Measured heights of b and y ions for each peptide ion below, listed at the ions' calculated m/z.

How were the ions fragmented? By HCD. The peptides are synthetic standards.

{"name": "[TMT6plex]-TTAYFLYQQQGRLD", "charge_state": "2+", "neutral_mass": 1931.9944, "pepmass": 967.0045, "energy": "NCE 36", "productMz": [247.129, 331.218, 403.230, 432.266, 460.251, 503.303, 588.310, 666.366, 716.369, 813.434, 843.944, 844.427, 900.486, 926.518, 1007.490, 1089.582, 1120.575, 1217.640, 1267.643, 1345.699, 1430.706, 1501.743, 1602.791], "relInt": [100, 710, 70, 630, 200, 880, 120, 930, 160, 1000, 630, 680, 210, 980, 350, 380, 320, 170, 360, 80, 340, 220, 220], "label": ["y(2)", "b(1)", "y(3)", "b(2)", "y(4)", "b(3)", "y(5)", "b(4)", "y(6)", "b(5)", "b(12)(2+)", "y(7)", "b(13)(2+)", "b(6)", "y(8)", "b(7)", "y(9)", "b(8)", "y(10)", "b(9)", "y(11)", "y(12)", "y(13)"]}

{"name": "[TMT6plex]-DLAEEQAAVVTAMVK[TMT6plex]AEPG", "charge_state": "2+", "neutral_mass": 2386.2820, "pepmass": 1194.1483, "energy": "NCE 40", "productMz": [173.092, 345.197, 458.281, 529.318, 658.361, 730.430, 787.404, 829.498, 915.462, 960.539, 986.499, 1008.066, 1057.536, 1108.106, 1132.623, 1156.605, 1231.692, 1255.673, 1356.721, 1558.798], "relInt": [70, 1000, 590, 540, 630, 240, 530, 90, 570, 140, 530, 140, 580, 100, 100, 300, 70, 130, 30, 30], "label": ["y(2)", "b(1)", "b(2)", "b(3)", "b(4)", "y(5)", "b(5)", "y(6)", "b(6)", "y(7)", "b(7)", "b(15)(2+)", "b(8)", "b(17)(2+)", "y(9)", "b(9)", "y(10)", "b(10)", "b(11)", "b(13)"]}

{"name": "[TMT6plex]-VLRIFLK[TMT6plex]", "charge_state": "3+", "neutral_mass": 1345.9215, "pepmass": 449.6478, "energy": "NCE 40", "productMz": [245.184, 299.716, 329.239, 356.258, 376.276, 429.792, 442.323, 453.310, 486.334, 489.360, 509.852, 598.424, 636.428, 711.508, 749.512, 858.576, 971.660], "relInt": [13, 453, 693, 40, 987, 80, 440, 40, 67, 1000, 120, 27, 667, 13, 267, 27, 27], "label": ["y(2)(2+)", "b(3)(2+)", "b(1)", "b(4)(2+)", "y(1)", "b(5)(2+)", "b(2)", "y(5)(2+)", "b(6)(2+)", "y(2)", "y(6)(2+)", "b(3)", "y(3)", "b(4)", "y(4)", "b(5)", "b(6)"]}

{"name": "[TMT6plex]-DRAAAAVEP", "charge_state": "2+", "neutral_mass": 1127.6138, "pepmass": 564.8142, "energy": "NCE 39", "productMz": [116.071, 245.113, 322.190, 345.197, 357.708, 393.227, 442.761, 501.298, 507.283, 643.372, 714.410, 784.431, 785.447, 884.515, 1013.558], "relInt": [520, 10, 20, 70, 90, 430, 410, 20, 1000, 20, 60, 40, 270, 160, 190], "label": ["y(1)", "y(2)", "b(4)(2+)", "b(1)", "b(5)(2+)", "b(6)(2+)", "b(7)(2+)", "b(2)", "b(8)(2+)", "b(4)", "b(5)", "y(8)", "b(6)", "b(7)", "b(8)"]}

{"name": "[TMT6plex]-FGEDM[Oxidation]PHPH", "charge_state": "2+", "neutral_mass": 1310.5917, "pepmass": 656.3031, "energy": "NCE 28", "productMz": [156.077, 253.130, 377.239, 390.188, 434.260, 487.241, 530.242, 563.303, 578.768, 634.277, 678.330, 749.304, 825.365, 922.418, 1059.477], "relInt": [130, 1000, 40, 30, 10, 60, 220, 50, 50, 110, 390, 20, 130, 10, 330], "label": ["y(1)", "y(2)", "b(1)", "y(3)", "b(2)", "y(4)", "b(7)(2+)", "b(3)", "b(8)(2+)", "y(5)", "b(4)", "y(6)", "b(5)", "b(6)", "b(7)"]}

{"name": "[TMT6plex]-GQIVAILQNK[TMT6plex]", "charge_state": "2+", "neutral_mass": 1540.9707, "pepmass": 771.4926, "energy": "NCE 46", "productMz": [287.192, 376.276, 415.250, 490.319, 528.334, 618.377, 627.403, 628.400, 698.440, 731.461, 811.524, 915.582, 924.608], "relInt": [360, 180, 1000, 150, 650, 90, 600, 100, 530, 90, 110, 20, 30], "label": ["b(1)", "y(1)", "b(2)", "y(2)", "b(3)", "y(3)", "b(4)", "y(9)(2+)", "b(5)", "y(4)", "b(6)", "y(6)", "b(7)"]}

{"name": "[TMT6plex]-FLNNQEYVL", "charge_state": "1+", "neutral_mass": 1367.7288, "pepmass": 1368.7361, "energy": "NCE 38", "productMz": [377.239, 490.323, 604.366, 718.409, 846.467, 975.510, 1138.573], "relInt": [1000, 510, 490, 360, 240, 430, 140], "label": ["b(1)", "b(2)", "b(3)", "b(4)", "b(5)", "b(6)", "b(7)"]}

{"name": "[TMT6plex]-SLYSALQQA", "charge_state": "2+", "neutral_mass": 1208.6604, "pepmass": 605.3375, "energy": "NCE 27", "productMz": [218.114, 346.172, 430.286, 459.256, 593.350, 680.382, 751.419, 864.503, 992.561], "relInt": [330, 90, 30, 30, 90, 150, 1000, 770, 500], "label": ["y(2)", "y(3)", "b(2)", "y(4)", "b(3)", "b(4)", "b(5)", "b(6)", "b(7)"]}

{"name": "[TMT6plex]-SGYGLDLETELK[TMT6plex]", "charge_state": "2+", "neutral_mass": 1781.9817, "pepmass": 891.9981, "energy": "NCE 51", "productMz": [317.202, 374.224, 376.276, 489.360, 537.287, 594.308, 618.402, 707.393, 719.450, 822.419, 935.504, 1064.546], "relInt": [920, 980, 460, 210, 650, 810, 50, 210, 40, 1000, 70, 60], "label": ["b(1)", "b(2)", "y(1)", "y(2)", "b(3)", "b(4)", "y(3)", "b(5)", "y(4)", "b(6)", "b(7)", "b(8)"]}

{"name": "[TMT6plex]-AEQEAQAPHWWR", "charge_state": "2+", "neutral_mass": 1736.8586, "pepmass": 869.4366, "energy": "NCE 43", "productMz": [175.119, 301.207, 361.198, 430.250, 547.278, 558.308, 684.336, 687.351, 758.388, 781.389, 852.426, 886.447, 957.484, 1051.522], "relInt": [530, 650, 140, 760, 110, 540, 30, 1000, 560, 130, 40, 520, 160, 50], "label": ["y(1)", "b(1)", "y(2)", "b(2)", "y(3)", "b(3)", "y(4)", "b(4)", "b(5)", "y(5)", "y(6)", "b(6)", "b(7)", "y(8)"]}

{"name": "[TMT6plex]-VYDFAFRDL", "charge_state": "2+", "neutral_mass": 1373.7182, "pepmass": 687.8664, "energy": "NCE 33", "productMz": [132.102, 247.129, 329.239, 403.230, 492.302, 550.298, 564.806, 607.329, 621.336, 622.319, 754.397, 768.404, 825.434, 883.431, 972.503, 1046.494], "relInt": [20, 90, 410, 40, 90, 40, 340, 1000, 50, 500, 150, 630, 280, 50, 80, 210], "label": ["y(1)", "y(2)", "b(1)", "y(3)", "b(2)", "y(4)", "b(7)(2+)", "b(3)", "y(5)", "b(8)(2+)", "b(4)", "y(6)", "b(5)", "y(7)", "b(6)", "y(8)"]}

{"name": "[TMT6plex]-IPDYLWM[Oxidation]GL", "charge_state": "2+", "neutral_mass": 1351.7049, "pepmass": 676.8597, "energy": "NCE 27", "productMz": [132.102, 189.123, 336.159, 343.254, 522.238, 555.334, 635.322, 718.397, 831.481, 1010.465, 1017.561, 1164.596, 1221.618], "relInt": [10, 50, 450, 150, 150, 90, 20, 220, 1000, 20, 420, 30, 10], "label": ["y(1)", "y(2)", "y(3)", "b(1)", "y(4)", "b(3)", "y(5)", "b(4)", "b(5)", "y(8)", "b(6)", "b(7)", "b(8)"]}